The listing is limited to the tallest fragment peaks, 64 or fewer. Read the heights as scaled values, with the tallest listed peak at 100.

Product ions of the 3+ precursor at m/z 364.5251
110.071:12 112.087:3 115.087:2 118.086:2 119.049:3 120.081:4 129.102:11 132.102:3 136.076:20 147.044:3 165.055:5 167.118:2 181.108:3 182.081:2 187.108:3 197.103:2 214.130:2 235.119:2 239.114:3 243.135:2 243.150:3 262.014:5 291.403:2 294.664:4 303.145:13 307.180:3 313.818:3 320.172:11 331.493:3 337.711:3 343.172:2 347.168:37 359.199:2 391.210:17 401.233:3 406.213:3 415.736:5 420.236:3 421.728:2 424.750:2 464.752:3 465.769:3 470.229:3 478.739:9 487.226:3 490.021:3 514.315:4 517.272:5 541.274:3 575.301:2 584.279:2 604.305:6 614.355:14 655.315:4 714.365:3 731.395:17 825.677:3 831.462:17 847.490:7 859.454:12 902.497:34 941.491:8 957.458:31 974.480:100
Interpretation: YRAPSRQDV
How sure: 99%
Molecular formula: C46H74N16O15
Calculated monoisotopic mass: 1090.5520 Da
Precursor mass error: +1.4 ppm
Explained intensity: 54%
Bond coverage: 8 of 8
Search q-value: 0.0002
Protein's organism: Homo sapiens
Residues whose order the peaks leave open: none
Peak annotations: 112.087 imm. R-NH3, 118.086 y1, 136.076 imm. Y, 303.145 b2-NH3, 320.172 b2, 391.210 b3, 464.752 y8²⁺, 478.739 b8-H2O²⁺, 487.226 int(SRQD), 517.272 y4, 584.279 int(PSRQD), 604.305 y5, 714.365 b6-NH3, 731.395 b6, 831.462 a7, 859.454 b7, 957.458 b8-NH3, 974.480 b8

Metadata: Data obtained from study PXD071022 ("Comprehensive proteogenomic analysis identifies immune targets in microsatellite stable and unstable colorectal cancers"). The sample derives from Homo sapiens. Recorded for this sample: material: primary tumor tissue (large intestine); clinical group: colorectal adenocarcinoma; extract: HLA class I peptides (W6/32 immunoprecipitation). No protease was added before measurement. Data acquired on Orbitrap Ascend.